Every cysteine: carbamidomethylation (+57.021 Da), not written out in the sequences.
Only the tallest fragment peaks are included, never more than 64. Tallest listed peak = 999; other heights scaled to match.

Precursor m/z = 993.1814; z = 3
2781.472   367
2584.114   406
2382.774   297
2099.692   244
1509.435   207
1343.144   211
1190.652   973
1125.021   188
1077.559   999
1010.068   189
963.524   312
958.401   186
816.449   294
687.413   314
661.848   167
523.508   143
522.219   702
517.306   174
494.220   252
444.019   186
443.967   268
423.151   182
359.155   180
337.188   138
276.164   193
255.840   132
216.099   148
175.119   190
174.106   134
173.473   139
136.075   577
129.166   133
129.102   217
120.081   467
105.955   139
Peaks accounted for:
m/z 175.119: y1
m/z 276.164: y2
m/z 517.306: y4
m/z 687.413: y6
m/z 816.449: y7
m/z 963.524: y8
m/z 1077.559: y9
m/z 1190.652: y10
m/z 359.155: b4
m/z 522.219: b5
m/z 494.220: a5
m/z 216.099: int. SQ
m/z 423.151: int. SGDY
m/z 120.081: Imm-F
m/z 136.075: Imm-Y
Sequence: VSGDYVPVSAVSQAQDAIINFEGIQITR
Confidence: probable
Next best: none found
Mods: none
Chemical formula: C131H209N35O44
Monoisotopic mass: 2976.5193 Da
Precursor error: +1.0 ppm
Explained intensity: 59%
Backbone bonds with an ion: 10 of 27
Measured neutral mass: 2976.522 Da
Residues the ladder does not order: V1-D4, V6-I18, G23-I24, Q25-I26

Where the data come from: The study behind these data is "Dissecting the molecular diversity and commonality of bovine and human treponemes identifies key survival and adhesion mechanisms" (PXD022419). The proteins were cleaved with trypsin. The instrument used was Q Exactive.